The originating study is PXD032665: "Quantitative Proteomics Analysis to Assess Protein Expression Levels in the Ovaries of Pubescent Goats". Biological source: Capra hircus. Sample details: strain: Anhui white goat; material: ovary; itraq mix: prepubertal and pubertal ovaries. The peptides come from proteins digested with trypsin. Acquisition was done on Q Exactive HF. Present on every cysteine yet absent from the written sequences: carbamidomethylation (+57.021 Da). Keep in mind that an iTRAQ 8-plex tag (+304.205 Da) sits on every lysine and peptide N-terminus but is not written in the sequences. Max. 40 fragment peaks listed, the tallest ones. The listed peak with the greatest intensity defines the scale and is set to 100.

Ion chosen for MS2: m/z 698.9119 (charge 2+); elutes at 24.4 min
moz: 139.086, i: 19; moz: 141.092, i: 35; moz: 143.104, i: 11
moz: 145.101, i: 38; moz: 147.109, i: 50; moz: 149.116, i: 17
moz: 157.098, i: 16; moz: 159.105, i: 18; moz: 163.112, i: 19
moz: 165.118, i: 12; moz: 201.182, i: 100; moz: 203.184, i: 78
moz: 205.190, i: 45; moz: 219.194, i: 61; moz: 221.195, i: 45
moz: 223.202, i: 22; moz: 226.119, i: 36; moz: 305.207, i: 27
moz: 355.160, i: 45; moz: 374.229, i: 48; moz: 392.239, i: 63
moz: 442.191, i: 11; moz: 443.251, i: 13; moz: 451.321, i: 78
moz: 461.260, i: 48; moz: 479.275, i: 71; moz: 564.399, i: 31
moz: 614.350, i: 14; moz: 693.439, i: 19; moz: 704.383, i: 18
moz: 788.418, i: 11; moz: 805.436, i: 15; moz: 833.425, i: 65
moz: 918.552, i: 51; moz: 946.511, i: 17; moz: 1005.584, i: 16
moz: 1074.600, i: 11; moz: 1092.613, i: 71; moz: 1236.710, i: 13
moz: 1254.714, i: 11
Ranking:
* SSPQEIK (confident)
Modified residues: only the fixed ones
Monoisotopic mass: 1395.8183 Da
Mass error: -6.5 ppm
Intensity explained: 39%
Bonds covered: 5 of 6
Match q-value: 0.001
Assigned peaks: 451.321 y1, 564.399 y2, 693.439 y3, 918.552 y5, 1005.584 y6, 392.239 b1, 479.275 b2, 704.383 b4, 833.425 b5, 946.511 b6, 461.260 b2-H2O, 805.436 a5, 355.160 internal PQE, 442.191 internal SPQE